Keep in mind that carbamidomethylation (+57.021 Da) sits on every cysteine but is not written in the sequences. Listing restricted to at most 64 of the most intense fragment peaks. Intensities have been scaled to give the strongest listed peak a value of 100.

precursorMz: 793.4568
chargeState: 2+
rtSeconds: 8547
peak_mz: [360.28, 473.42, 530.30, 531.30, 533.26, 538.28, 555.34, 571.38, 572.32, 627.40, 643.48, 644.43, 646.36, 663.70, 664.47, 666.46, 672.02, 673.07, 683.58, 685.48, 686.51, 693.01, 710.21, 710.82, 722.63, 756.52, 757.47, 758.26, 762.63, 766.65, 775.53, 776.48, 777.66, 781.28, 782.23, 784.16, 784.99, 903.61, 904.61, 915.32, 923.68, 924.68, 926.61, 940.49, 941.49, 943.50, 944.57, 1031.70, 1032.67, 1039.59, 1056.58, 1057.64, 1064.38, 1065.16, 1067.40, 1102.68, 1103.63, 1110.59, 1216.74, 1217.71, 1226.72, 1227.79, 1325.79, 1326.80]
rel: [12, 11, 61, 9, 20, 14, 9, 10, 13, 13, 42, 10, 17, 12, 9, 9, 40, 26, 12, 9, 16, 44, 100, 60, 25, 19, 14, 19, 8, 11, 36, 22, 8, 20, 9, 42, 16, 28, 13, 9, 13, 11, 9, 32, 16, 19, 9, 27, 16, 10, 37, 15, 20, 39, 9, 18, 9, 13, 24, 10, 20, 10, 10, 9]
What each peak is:
m/z 530.30: y5
m/z 643.48: y6
m/z 784.16: precursor-H2O(2+)
m/z 1056.58: b10
m/z 903.61: y8
m/z 1031.70: y9
m/z 722.63: y13(2+)
m/z 1216.74: y11
m/z 1226.72: b12
m/z 943.50: b9
m/z 756.52: y7
m/z 1102.68: y10
m/z 1032.67: y9 M+1
m/z 1057.64: b10 M+1
m/z 538.28: b6-NH3
m/z 904.61: y8 M+1
m/z 360.28: y3
m/z 473.42: y4
m/z 1325.79: b13
m/z 1227.79: b12 M+1
m/z 1039.59: b10-NH3
m/z 1217.71: y11 M+1
m/z 644.43: y6 M+1
m/z 1326.80: b13 M+1
m/z 1103.63: y10 M+1
m/z 944.57: b9 M+1
m/z 555.34: b6
m/z 531.30: y5 M+1
Candidate: AAVQNAQFIIGLVNK (confidence 0.99)
Modifications: none; Elemental formula: C72H120N20O20; Precursor mass error: +0.2 ppm; Share of listed intensity explained: 42%; Cleavages seen: 11 of 14; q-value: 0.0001; Precursor neutral mass: 1584.899 Da; Residues whose order the peaks leave open: V3-Q4, N14-K15

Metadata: The sample analysed here came from Magallana gigas. Recorded for this sample: material: gill mitochondria; extract: phosphoprotein-enriched mitochondrial proteins. Proteins were subjected to digestion with trypsin. The experiment used CID for fragmentation. Expect fragment mass errors of up to 0.5 m/z.